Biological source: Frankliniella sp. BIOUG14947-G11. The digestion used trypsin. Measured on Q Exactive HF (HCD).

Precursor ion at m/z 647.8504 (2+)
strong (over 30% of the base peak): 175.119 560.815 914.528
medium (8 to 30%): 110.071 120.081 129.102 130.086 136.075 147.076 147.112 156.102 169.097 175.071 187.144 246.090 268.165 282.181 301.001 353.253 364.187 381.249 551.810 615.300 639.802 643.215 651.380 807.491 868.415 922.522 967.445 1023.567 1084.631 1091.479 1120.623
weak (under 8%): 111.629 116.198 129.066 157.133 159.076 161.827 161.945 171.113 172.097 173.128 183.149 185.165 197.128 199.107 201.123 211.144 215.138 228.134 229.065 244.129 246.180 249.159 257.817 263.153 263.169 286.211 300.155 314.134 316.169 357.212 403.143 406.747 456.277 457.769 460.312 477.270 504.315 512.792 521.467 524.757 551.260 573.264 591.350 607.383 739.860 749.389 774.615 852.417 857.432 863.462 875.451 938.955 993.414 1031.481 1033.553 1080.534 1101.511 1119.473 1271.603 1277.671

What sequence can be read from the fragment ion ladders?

From precursor m/z 647.8504 and charge 2+, the neutral mass comes to 1293.686 Da.

y series, read from the C-terminus, starting from water plus a proton (19.018):
y1 147.112: +128.094 = K
y2 246.180: +99.068 = V
y4 460.312: +214.132 = possibly L/I + T
y5 607.383: +147.071 = F
y ion 807.491: +200.108 = possibly L/I + S, or T + V
y ion 922.522: +115.031 = D
y ion 1023.567: +101.045 = T
y ion 1120.623: +97.056 = P
MH+ minus the last y ion: 174.07 = a mass that would fit S + S

The steps fix <gap 174.07>PTD<gap 200.108>F<gap 214.132>VK, where a mass stands for residues that they leave open.

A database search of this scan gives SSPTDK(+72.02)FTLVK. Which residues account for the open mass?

Gap 174.07 -> SS (174.064)
Gap 200.108 -> K(+72.02) (200.116)
Gap 214.132 -> TL (214.132)
The whole peptide comes to 1293.682 Da, against 1293.686 measured.

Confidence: strong
Peak identities:
147.112  y1
246.180  y2
460.312  y4
607.383  y5
807.491  y6
922.522  y7
1023.567  y8
1120.623  y9
560.815  y9^2+
175.071  b2
129.102  y1-H2O
130.086  y1-NH3
551.810  y9-H2O^2+
147.076  a2
244.129  a3
314.134  internal PTD
120.081  immonium F